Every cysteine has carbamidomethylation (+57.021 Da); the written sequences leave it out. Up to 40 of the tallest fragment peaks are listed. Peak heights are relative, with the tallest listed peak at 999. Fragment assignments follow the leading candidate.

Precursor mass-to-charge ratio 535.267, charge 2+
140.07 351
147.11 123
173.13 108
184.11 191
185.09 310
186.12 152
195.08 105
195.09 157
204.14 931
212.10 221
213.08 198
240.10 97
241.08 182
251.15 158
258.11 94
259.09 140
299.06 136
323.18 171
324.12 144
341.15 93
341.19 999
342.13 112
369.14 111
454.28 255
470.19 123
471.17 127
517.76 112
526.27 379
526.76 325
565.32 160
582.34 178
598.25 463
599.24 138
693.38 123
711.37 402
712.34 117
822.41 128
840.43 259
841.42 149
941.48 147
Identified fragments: y_1 at 147.11 | y_2 at 204.14 | y_3 at 341.19 | y_4 at 454.28 | y_5 at 582.34 | y_6 at 711.37 | y_7 at 840.43 | y_8 at 941.48 | y_2-H2O at 186.12 | y_3-H2O at 323.18 | y_5-NH3 at 565.32 | y_6-H2O at 693.38 | y_7-H2O at 822.41 | b_2-H2O at 212.10 | b_2-NH3 at 213.08 | b_3-H2O at 341.15 | b_3-NH3 at 342.13 | b_4-H2O at 470.19 | b_4-NH3 at 471.17 | b_5-H2O at 598.25 | b_5-NH3 at 599.24 | prec-H2O^2 at 526.27 | prec-NH3^2 at 526.76 | internal HG at 195.09 | internal EQ-H2O at 240.10 | internal EE-H2O at 241.08 | internal IH at 251.15 | internal EQ at 258.11 | internal EE at 259.09
Sequences that fit:
  QTEEQIHGK, 0.99
Theoretical neutral mass: 1068.5200 Da
Bond coverage: 8 of 8
Source protein: Semenogelin-2 (SEMG2, Q02383)
Protein positions: 377-385
Organism: Homo sapiens
Residues the ladder does not order: none

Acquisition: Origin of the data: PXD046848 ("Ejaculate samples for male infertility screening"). The biological source of the sample is Homo sapiens. Sample details: material: whole ejaculate; clinical group: healthy normozoospermic fertile. Cleavage enzyme: trypsin. Data acquired on Q Exactive HF.